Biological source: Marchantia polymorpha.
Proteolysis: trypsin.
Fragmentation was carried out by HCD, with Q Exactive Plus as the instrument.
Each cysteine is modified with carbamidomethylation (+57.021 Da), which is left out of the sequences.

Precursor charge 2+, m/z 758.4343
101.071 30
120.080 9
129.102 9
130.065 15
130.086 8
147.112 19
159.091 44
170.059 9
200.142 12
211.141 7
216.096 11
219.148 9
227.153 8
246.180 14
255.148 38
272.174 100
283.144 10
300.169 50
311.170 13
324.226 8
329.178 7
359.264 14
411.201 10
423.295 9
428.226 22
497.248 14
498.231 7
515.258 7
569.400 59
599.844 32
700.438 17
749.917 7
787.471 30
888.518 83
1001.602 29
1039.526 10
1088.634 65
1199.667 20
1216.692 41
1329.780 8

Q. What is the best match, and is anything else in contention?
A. WLQSITSMPILVK
Estimated probability: 99%

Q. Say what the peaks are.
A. 101.071 = imm. Q, 129.102 = y1-H2O, 130.086 = y1-NH3, 147.112 = y1, 159.091 = imm. W, 211.141 = int. PI, 216.096 = int. QS, 246.180 = y2, 272.174 = a2, 300.169 = b2, 311.170 = int. LQS-H2O, 324.226 = int. PIL, 329.178 = int. LQS, 359.264 = y3, 411.201 = b3-NH3, 423.295 = int. PILV, 428.226 = b3, 497.248 = b4-H2O, 498.231 = b4-NH3, 515.258 = b4, 569.400 = y5, 599.844 = y11-H2O(2+), 700.438 = y6, 749.917 = parent-NH3(2+), 787.471 = y7, 888.518 = y8, 1001.602 = y9, 1088.634 = y10, 1199.667 = y11-NH3, 1216.692 = y11, 1329.780 = y12

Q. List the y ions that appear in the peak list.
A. y1, y2, y3, y5, y6, y7, y8, y9, y10, y11 and y12.

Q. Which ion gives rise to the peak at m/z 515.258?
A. That peak, m/z 515.258, is b4: the first 4 residues (WLQS), charge 1+.